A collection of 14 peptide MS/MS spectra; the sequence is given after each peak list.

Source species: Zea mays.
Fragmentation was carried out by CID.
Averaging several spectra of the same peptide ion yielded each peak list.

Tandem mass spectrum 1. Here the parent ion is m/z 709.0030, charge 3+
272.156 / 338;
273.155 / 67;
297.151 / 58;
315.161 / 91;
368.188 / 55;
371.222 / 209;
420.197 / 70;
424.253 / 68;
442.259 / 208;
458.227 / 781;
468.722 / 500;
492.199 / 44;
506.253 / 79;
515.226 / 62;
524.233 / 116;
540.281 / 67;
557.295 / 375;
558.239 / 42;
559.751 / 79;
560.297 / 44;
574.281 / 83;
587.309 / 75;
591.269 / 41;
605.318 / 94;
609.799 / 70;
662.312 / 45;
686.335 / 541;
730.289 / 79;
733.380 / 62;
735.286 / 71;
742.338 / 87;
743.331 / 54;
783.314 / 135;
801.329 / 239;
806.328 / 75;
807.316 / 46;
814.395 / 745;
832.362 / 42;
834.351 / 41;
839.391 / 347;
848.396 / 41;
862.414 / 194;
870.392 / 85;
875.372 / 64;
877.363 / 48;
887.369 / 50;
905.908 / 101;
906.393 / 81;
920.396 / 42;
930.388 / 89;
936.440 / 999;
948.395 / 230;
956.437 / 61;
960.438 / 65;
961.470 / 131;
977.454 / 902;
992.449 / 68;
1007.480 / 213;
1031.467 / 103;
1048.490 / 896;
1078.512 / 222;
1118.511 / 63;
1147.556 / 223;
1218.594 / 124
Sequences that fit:
  AAATAGDGDAFVAAPPSDDLHR (99%)
Modified residues: none
Calculated monoisotopic mass: 2123.9872 Da
Interpreted peaks: 297.15 b4-H2O, 315.16 b4, 368.19 b5-H2O, 420.20 y7 2+, 468.72 y8 2+, 540.28 y4, 558.24 b7, 730.29 b9, 742.34 y6, 743.33 y6 isotope, 783.31 b10-H2O, 801.33 b10, 839.39 y7, 870.39 y17 2+, 905.91 y18 2+, 920.40 a11, 930.39 b11-H2O, 936.44 y8, 948.40 b11, 956.44 y19 2+, 1007.48 y9, 1078.51 y10, 1118.51 b13

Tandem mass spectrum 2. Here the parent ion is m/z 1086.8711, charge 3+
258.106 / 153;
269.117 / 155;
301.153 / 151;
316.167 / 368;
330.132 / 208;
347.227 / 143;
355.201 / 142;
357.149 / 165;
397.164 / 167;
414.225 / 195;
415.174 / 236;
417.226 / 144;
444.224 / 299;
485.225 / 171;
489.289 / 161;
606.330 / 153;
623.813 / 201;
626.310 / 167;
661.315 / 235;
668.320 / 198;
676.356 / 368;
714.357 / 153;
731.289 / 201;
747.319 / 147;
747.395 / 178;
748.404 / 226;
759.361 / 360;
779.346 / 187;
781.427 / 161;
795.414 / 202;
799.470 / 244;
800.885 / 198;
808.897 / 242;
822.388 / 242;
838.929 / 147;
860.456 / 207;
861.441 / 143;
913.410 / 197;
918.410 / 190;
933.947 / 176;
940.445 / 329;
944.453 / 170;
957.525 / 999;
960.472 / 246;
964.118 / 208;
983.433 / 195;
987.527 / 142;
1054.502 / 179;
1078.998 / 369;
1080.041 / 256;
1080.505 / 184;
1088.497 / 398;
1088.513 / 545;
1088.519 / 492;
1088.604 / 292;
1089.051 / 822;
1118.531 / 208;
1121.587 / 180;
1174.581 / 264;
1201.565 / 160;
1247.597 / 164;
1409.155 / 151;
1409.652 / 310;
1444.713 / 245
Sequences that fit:
  DAALAPSVSYYDYIIVGGGTAGC[Carbamidomethyl]PLAATLSER (90%)
Modified residues: carbamidomethylation on C23
Calculated monoisotopic mass: 3257.5914 Da
Interpreted peaks: 258.11 b3, 626.31 b7, 676.36 y6, 747.40 y7, 759.36 y16 2+, 808.90 y17 2+, 957.53 y9, 1174.58 y11, 1409.16 y27 2+, 1409.65 y27 2+ isotope, 1444.71 y28 2+

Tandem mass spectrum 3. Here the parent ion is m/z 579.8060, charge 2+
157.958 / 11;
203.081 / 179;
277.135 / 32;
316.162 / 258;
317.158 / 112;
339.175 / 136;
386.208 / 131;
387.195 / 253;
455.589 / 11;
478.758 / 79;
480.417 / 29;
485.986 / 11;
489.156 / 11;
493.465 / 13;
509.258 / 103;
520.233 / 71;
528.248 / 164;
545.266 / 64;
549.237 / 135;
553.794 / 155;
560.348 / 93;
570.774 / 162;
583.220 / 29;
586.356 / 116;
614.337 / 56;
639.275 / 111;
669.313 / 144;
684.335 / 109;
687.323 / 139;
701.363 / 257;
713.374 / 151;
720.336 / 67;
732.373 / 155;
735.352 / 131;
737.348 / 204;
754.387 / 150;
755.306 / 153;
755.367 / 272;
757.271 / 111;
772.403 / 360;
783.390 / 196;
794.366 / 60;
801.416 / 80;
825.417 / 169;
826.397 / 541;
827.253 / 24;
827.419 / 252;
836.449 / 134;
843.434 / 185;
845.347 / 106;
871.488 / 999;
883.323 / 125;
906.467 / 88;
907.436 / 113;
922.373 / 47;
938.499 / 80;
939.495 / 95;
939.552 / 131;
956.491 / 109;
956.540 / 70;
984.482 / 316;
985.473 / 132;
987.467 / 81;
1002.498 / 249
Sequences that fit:
  AMLAASARPDR (99%)
Modified residues: none
Calculated monoisotopic mass: 1157.5975 Da
Interpreted peaks: 203.08 b2, 316.16 b3, 386.21 int(ASAR), 387.20 b4, 478.76 y9 2+, 545.27 b6, 570.77 prec-H2O 2+, 614.34 y5, 684.34 y6-NH3, 701.36 y6, 754.39 b8-H2O, 755.37 b8-NH3, 772.40 b8, 825.42 y8-H2O, 826.40 y8-NH3, 843.43 y8, 938.50 y9-H2O, 939.50 y9-NH3, 956.49 a10, 956.54 y9, 984.48 b10, 985.47 b10 isotope

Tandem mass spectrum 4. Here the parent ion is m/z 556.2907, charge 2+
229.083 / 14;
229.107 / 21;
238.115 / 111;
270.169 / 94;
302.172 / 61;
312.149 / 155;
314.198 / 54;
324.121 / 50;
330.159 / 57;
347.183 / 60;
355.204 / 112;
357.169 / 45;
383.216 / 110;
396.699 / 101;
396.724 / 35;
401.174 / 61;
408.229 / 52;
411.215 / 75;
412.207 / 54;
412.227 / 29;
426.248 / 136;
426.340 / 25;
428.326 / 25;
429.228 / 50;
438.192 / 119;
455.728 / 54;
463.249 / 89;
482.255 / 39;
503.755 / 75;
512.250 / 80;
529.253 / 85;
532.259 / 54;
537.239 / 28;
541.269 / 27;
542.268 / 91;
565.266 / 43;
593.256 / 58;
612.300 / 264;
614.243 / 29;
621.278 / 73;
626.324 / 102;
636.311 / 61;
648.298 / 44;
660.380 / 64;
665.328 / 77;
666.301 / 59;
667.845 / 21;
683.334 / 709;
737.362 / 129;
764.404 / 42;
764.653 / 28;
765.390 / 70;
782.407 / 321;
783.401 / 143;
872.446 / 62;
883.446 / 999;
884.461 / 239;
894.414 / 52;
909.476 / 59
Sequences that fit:
  DITVAADAHAK (99%)
Modified residues: none
Calculated monoisotopic mass: 1110.5669 Da
Interpreted peaks: 302.17 a3, 312.15 b3-H2O, 314.20 int(ITV), 324.12 int(DAH), 330.16 b3, 355.20 y3, 357.17 int(VAAD), 408.23 y4-H2O, 411.22 b4-H2O, 426.25 y4, 429.23 b4, 482.26 b5-H2O, 541.27 y5, 612.30 y6, 665.33 y7-H2O, 666.30 y7-NH3, 683.33 y7, 764.40 y8-H2O, 765.39 y8-NH3, 782.41 y8, 783.40 y8 isotope, 883.45 y9, 884.46 y9 isotope, 894.41 b9

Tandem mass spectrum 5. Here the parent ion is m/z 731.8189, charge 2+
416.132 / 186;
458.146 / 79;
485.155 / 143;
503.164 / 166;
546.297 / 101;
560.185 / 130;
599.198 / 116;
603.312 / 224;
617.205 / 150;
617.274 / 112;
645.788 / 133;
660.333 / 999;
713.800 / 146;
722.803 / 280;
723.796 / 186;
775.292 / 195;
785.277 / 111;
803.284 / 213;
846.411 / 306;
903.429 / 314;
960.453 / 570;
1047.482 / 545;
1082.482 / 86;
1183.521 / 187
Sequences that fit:
  DGGGESGGWGGSNLGR (99%)
Modified residues: none
Calculated monoisotopic mass: 1461.6233 Da
Interpreted peaks: 416.13 b5, 485.16 b6-H2O, 503.16 b6, 546.30 y5, 560.19 b7, 599.20 b8-H2O, 603.31 y6, 617.21 b8, 617.27 y13 2+, 645.79 y14 2+, 660.33 y7, 722.80 prec-H2O 2+, 775.29 a9, 785.28 b9-H2O, 803.28 b9, 846.41 y8, 903.43 y9, 960.45 y10, 1047.48 y11

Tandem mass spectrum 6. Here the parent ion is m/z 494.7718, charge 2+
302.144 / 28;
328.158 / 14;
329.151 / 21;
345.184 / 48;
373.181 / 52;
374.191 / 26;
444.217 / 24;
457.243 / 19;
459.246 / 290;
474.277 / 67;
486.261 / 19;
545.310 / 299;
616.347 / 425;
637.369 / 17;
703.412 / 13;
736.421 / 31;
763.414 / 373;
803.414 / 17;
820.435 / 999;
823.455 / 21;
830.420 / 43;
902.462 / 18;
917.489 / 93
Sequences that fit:
  APGFAAWLR (99%)
Modified residues: none
Calculated monoisotopic mass: 987.5290 Da
Interpreted peaks: 302.14 int(PGF), 329.15 int(AAW), 345.18 a4, 373.18 b4, 374.19 b4 isotope, 444.22 b5, 459.25 y8 2+, 474.28 y3, 545.31 y4, 616.35 y5, 763.41 y6, 803.41 y7-NH3, 820.44 y7, 917.49 y8

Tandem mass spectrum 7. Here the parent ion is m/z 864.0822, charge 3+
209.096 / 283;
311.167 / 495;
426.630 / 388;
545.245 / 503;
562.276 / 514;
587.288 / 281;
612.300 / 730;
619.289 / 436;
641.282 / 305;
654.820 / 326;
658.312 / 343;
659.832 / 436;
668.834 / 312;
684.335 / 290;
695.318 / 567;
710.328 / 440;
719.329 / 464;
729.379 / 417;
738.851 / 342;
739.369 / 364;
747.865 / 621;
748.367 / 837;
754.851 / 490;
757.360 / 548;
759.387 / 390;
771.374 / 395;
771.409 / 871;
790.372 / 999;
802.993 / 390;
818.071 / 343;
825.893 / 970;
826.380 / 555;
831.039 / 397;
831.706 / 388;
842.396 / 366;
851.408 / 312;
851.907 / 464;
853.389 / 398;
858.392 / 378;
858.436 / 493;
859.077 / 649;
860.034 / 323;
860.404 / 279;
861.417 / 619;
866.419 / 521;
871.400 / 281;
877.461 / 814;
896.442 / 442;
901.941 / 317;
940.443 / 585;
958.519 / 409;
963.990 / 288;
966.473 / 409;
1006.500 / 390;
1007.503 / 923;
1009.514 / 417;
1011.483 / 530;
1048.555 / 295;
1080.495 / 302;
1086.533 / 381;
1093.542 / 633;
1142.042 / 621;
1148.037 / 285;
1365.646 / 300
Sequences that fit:
  AHTPTIHLYSSNDAAAADFFDLGR (90%)
Modified residues: none
Calculated monoisotopic mass: 2589.2248 Da
Interpreted peaks: 209.10 b2, 311.17 b6 2+, 710.33 b13-H2O 2+, 719.33 b13 2+, 754.85 b14 2+, 790.37 b15 2+, 825.89 b16 2+, 851.41 y7-H2O, 858.39 prec-NH3 3+, 861.42 b17 2+, 940.44 y8, 1011.48 y9

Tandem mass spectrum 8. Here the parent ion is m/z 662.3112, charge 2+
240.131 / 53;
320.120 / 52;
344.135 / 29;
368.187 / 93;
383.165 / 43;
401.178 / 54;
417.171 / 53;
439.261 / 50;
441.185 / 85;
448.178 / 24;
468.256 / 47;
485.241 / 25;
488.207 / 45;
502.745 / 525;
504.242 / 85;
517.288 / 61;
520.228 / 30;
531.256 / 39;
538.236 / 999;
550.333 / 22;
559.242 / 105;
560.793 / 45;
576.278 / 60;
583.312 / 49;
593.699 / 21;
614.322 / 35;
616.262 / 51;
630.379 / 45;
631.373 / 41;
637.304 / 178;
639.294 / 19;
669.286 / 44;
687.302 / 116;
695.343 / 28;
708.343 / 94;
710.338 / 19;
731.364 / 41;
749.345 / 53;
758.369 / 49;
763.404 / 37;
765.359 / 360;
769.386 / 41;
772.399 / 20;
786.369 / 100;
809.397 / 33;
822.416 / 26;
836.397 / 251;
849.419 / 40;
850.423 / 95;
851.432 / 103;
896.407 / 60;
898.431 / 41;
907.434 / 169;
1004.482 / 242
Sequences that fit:
  DGFPAAGAVPPMGH (99%)
Modified residues: none
Calculated monoisotopic mass: 1322.6078 Da
Interpreted peaks: 240.13 int(PAA), 320.12 b3, 344.14 y3, 368.19 int(PAAGA), 383.17 int(PPMG), 417.17 b4, 441.19 y4, 488.21 b5, 502.75 y11 2+, 531.26 a6, 538.24 y5, 559.24 b6, 576.28 y12 2+, 616.26 b7, 637.30 y6, 669.29 b8-H2O, 687.30 b8, 708.34 y7, 758.37 a9, 765.36 y8, 786.37 b9, 836.40 y9, 907.43 y10, 1004.48 y11

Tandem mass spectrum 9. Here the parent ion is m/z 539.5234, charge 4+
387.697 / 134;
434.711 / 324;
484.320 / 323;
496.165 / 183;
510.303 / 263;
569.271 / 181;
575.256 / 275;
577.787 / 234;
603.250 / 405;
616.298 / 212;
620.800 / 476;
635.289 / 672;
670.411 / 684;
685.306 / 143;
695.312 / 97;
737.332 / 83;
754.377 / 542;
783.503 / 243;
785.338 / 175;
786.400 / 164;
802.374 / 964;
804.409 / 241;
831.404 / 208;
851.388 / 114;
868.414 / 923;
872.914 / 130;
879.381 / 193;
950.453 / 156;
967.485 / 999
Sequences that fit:
  AKPDFGWISWVNDEHVVR (90%)
Modified residues: none
Calculated monoisotopic mass: 2154.0647 Da
Interpreted peaks: 434.71 y7 2+, 496.17 int(NDEH), 510.30 y4, 603.25 int(PDFGW), 616.30 b6, 620.80 y10 2+, 737.33 y6-NH3, 754.38 y6, 785.34 b7-NH3, 802.37 b7, 851.39 y7-NH3, 868.41 y7, 950.45 y8-NH3, 967.49 y8

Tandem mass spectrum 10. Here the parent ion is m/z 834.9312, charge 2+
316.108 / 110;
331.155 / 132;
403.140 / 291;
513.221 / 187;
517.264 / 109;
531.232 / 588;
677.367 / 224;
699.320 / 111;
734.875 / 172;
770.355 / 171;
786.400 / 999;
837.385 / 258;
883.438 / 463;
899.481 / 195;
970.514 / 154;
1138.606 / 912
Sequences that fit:
  AEDSKPAAIPTAAGGGGAK (90%)
Modified residues: none
Calculated monoisotopic mass: 1667.8479 Da
Interpreted peaks: 316.11 b3, 331.16 int(DSK), 403.14 b4, 513.22 b5-H2O, 517.26 y7, 531.23 b5, 677.37 y16 2+, 699.32 b7, 734.88 y17 2+, 770.36 b8, 786.40 y10, 883.44 b9, 899.48 y11, 970.51 y12, 1138.61 y14

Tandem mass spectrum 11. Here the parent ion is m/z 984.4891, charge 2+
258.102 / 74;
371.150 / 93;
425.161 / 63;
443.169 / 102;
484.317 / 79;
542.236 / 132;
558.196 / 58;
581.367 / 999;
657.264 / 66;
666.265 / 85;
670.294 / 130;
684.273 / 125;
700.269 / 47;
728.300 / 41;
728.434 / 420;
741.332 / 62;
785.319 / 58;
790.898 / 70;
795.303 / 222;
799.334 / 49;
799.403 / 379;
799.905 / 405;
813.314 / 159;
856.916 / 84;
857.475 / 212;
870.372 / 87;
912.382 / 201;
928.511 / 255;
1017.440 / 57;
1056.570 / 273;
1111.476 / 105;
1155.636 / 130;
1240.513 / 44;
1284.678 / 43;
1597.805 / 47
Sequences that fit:
  [Acetyl]-AAADPDTEVQAEFPPLVR (99%)
Modified residues: acetylation on the N-terminus
Calculated monoisotopic mass: 1966.9636 Da
Interpreted peaks: 258.10 int(AAD), 371.15 b4, 443.17 int(PDTE), 484.32 y4, 542.24 int(PDTEV), 581.37 y5, 666.27 b7-H2O, 670.29 int(PDTEVQ), 684.27 b7, 728.43 y6, 785.32 a8, 790.90 y14-NH3 2+, 795.30 b8-H2O, 799.40 y14 2+, 799.91 y14 2+ isotope, 813.31 b8, 856.92 y15 2+, 857.48 y7, 912.38 b9, 928.51 y8, 1056.57 y9, 1111.48 b11, 1155.64 y10, 1240.51 b12, 1284.68 y11, 1597.81 y14

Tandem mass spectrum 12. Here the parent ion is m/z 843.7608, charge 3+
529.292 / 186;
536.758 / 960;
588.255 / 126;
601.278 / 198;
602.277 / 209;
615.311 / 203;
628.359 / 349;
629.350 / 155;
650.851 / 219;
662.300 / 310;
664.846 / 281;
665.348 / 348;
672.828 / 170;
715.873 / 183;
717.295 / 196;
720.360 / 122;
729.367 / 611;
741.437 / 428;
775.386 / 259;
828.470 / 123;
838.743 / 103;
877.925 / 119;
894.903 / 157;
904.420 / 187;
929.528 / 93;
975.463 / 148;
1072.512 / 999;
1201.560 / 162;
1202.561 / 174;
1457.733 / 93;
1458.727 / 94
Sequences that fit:
  AKDTIVLSTGENVEPAEIEEAASR (99%)
Modified residues: none
Calculated monoisotopic mass: 2528.2606 Da
Interpreted peaks: 529.29 b5, 536.76 y10 2+, 601.28 y11 2+, 615.31 b12 2+, 628.36 b6, 662.30 y6, 664.85 b13 2+, 665.35 b13 2+ isotope, 720.36 b14-H2O 2+, 729.37 b14 2+, 741.44 b7, 775.39 y7, 828.47 b8, 877.93 b17 2+, 894.90 y17 2+, 904.42 y8, 929.53 b9, 975.46 y9, 1072.51 y10, 1201.56 y11, 1202.56 y11 isotope, 1457.73 b14, 1458.73 b14 isotope

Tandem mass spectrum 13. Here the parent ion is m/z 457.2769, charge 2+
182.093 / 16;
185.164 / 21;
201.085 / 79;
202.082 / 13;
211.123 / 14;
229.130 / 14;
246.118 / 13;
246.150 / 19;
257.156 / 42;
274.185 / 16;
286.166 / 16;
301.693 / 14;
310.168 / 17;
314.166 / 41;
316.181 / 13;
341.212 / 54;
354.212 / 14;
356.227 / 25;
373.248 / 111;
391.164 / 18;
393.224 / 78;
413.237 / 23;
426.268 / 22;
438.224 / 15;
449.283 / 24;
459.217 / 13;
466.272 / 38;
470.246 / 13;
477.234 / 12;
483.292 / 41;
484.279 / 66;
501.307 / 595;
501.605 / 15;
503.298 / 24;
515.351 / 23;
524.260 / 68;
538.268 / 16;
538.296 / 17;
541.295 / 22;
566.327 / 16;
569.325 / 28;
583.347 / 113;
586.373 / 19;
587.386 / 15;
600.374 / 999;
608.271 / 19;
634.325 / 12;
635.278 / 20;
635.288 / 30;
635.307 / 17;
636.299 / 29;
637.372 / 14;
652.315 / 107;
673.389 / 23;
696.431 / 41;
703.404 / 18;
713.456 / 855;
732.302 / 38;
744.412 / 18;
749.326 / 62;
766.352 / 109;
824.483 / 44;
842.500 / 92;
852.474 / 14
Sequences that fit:
  AEIVQVVR (99%)
Modified residues: none
Calculated monoisotopic mass: 912.5393 Da
Interpreted peaks: 201.09 b2, 257.16 y2-NH3, 274.19 y2, 286.17 a3, 314.17 b3, 341.21 int(IVQ), 356.23 y3-NH3, 373.25 y3, 413.24 b4, 426.27 int(VQVV), 483.29 y4-H2O, 484.28 y4-NH3, 501.31 y4, 524.26 b5-NH3, 541.30 b5, 583.35 y5-NH3, 600.37 y5, 696.43 y6-NH3, 713.46 y6, 824.48 y7-H2O, 842.50 y7

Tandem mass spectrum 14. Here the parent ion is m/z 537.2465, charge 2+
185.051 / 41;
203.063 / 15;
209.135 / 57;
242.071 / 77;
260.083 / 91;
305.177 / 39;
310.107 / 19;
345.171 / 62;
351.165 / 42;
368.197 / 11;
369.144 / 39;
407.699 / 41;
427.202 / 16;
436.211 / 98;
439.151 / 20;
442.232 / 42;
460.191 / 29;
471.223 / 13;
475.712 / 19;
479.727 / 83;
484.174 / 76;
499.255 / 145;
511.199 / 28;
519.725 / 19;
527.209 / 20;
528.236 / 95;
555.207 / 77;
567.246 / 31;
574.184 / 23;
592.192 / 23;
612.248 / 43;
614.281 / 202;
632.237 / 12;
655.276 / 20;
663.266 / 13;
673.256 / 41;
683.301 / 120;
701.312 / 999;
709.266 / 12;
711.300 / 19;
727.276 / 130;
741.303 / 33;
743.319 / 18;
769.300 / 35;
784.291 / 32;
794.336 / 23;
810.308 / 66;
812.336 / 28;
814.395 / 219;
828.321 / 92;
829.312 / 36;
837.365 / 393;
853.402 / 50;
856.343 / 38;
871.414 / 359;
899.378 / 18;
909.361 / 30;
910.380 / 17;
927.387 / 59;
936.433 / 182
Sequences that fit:
  DSGLSDGHSAK (99%)
Modified residues: none
Calculated monoisotopic mass: 1072.4785 Da
Interpreted peaks: 185.05 b2-H2O, 203.06 b2, 242.07 b3-H2O, 260.08 b3, 305.18 y3, 310.11 int(DGH), 345.17 int(SGLS), 351.17 y7 2+, 407.70 y8 2+, 427.20 y9-H2O 2+, 436.21 y9 2+, 442.23 y4, 460.19 b5, 479.73 y10 2+, 499.26 y5, 528.24 prec-H2O 2+, 614.28 y6, 632.24 b7, 683.30 y7-H2O, 701.31 y7, 741.30 a8, 769.30 b8, 814.40 y8, 853.40 y9-H2O, 856.34 b9, 871.41 y9, 909.36 b10-H2O, 910.38 b10-H2O isotope